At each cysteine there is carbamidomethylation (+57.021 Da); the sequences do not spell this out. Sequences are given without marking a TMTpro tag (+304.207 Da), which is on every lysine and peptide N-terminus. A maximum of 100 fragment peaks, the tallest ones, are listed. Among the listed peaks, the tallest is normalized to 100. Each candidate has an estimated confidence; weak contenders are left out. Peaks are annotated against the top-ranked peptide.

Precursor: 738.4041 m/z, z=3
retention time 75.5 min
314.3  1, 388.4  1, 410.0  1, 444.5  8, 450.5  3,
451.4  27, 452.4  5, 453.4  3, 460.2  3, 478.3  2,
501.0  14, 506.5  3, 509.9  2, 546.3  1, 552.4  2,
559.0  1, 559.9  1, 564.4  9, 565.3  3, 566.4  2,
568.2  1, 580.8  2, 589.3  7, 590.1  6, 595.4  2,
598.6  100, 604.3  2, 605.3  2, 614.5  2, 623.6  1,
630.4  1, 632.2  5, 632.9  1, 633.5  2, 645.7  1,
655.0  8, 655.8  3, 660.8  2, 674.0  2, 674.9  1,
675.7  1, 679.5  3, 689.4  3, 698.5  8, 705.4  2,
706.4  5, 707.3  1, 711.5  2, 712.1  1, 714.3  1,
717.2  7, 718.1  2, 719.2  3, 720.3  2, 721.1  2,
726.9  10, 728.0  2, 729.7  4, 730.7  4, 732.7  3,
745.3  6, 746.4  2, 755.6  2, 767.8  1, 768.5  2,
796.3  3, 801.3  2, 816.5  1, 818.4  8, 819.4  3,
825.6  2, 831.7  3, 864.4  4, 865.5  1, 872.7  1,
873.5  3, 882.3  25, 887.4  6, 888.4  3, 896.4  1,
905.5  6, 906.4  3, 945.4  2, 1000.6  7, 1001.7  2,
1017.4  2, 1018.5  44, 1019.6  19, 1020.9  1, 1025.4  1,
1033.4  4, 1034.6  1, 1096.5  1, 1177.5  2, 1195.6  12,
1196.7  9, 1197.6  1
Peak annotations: 451.4 -> y1 +K; 564.4 -> y2 +L; 679.5 -> y3 +D; 864.4 -> y5 +QG; 1195.6 -> y8 +PSM[Oxidation]; 598.6 -> y8^2; 655.0 -> y9^2 +L; 698.5 -> y10^2 +S; 818.4 -> b5; 1018.5 -> b7 +SL; 509.9 -> b7^2; 825.6 -> b13^2; 882.3 -> b14^2 +L; 887.4 -> b6-18; 501.0 -> b7-18^2; 452.4 -> y1 M+1; 565.3 -> y2 M+1; 819.4 -> b5 M+1; 865.5 -> y5 M+1; 888.4 -> b6-18 M+1; 1019.6 -> b7 M+1; 1196.7 -> y8 M+1
Best hit: VEADVSLPSM[Oxidation]QGDLK
Posterior probability: 0.99
Modified residues: oxidation on M10; Elemental formula: C83[13C]14H163N19[15N]4O32S; Monoisotopic mass: 2212.1906 Da; Precursor mass error: -0.1 ppm; Intensity explained: 62%; Bonds covered: 7 of 14; Species: Homo sapiens; Precursor neutral mass: 2212.190 Da; Order not fixed by the main ion series: V1-V5, P8-M10, Q11-G12

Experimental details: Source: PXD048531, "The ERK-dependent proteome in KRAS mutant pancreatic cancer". The sample was obtained from Homo sapiens. Urea lysis, reduction/alkylation, LysC/trypsin digestion, TMTpro 16-plex labelling, high-pH RP fractionation (24 proteome fractions; Fe-NTA then TiO2 phosphoenrichment), nanoLC C18 120 min on Orbitrap Fusion Lumos, SPS-MS3 for proteome, HCD MS2 for phosphoproteome. Experimental condition: material: cultured cells; health: pancreatic ductal adenocarcinoma (KRAS mutant); extract: total peptides (global proteome); multiplexed conditions: SCH772984 1 uM vs vehicle (DMSO), 1 h and 24 h; fraction: 16. The proteins were cleaved with trypsin. Spectra were acquired by CID fragmentation; the instrument was Orbitrap Fusion Lumos. Fragment tolerance: 0.5 m/z.